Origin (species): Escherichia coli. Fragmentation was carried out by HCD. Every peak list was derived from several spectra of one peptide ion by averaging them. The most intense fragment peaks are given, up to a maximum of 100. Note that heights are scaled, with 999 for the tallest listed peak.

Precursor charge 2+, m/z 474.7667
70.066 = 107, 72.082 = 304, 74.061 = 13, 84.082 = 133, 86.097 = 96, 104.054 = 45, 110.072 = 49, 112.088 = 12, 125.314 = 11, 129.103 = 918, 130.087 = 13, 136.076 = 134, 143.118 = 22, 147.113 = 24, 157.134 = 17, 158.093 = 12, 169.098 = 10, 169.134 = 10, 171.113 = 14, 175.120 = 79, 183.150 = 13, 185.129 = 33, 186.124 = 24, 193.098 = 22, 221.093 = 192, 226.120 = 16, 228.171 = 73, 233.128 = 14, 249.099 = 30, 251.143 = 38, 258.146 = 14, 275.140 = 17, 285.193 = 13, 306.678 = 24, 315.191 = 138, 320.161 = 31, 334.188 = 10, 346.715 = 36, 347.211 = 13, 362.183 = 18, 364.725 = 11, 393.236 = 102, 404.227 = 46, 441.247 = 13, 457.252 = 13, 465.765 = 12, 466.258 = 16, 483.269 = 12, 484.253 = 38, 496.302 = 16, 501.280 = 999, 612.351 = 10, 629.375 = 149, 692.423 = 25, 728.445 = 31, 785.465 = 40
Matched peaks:
175.12  y1
404.23  y4
501.28  y5
251.14  y5 2+
629.38  y6
315.19  y6 2+
728.45  y7
364.73  y7 2+
785.47  y8
393.24  y8 2+
221.09  b2
320.16  b3
158.09  y1-NH3
483.27  y5-H2O
484.25  y5-NH3
612.35  y6-NH3
306.68  y6-NH3 2+
193.10  a2
465.77  p-H2O 2+
466.26  p-NH3 2+
226.12  int PGA
228.17  int VK
285.19  int GVK
70.07  P immonium
72.08  V immonium
74.06  T immonium
84.08  K-NH3 immonium
112.09  R-NH3 immonium
136.08  Y immonium
Candidates, best first: {"YGVKPGATR": "high, 99%"}
Mods: none
Elemental formula: C42H69N13O12
Intensity explained: 65%
Source protein: RNA chaperone ProQ (proQ, P45577)
Residues: 72-80
Stretches of unproven order: G6-T8